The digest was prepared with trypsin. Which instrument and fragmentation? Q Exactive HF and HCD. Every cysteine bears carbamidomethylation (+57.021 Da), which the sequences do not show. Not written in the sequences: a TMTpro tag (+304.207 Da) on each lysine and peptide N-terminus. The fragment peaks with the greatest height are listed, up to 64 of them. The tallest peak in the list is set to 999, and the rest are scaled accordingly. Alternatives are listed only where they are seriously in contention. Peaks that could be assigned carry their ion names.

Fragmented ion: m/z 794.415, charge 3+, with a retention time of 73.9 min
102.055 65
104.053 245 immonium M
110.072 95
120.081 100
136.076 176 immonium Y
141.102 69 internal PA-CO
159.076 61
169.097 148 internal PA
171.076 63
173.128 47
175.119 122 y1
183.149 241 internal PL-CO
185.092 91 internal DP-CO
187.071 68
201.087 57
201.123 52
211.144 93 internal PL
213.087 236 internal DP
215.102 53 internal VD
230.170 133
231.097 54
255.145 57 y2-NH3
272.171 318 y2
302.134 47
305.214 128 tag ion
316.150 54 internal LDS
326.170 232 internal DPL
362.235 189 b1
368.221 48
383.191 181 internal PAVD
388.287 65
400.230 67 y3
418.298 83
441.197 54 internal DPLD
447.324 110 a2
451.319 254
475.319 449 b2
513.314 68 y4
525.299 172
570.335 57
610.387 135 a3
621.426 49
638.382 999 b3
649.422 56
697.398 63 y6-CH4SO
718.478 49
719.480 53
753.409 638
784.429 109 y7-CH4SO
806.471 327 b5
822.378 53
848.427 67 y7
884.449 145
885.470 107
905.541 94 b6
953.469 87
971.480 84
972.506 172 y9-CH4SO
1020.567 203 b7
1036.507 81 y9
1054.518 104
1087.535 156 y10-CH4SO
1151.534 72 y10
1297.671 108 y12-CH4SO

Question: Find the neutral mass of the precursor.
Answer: 2380.223 Da, obtained as 3 × (m/z − 1.00728).

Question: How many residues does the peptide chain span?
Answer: 19 residues.

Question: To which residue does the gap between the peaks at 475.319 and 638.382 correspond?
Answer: Gap: 163.063 | Match: tyrosine (Y) | Residue mass: 163.063

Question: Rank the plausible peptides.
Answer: GIYPAVDPLDSTSTM[Oxidation]LQPR
Confidence: 0.99

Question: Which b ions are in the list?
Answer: b1, b2, b3, b5, b6 and b7.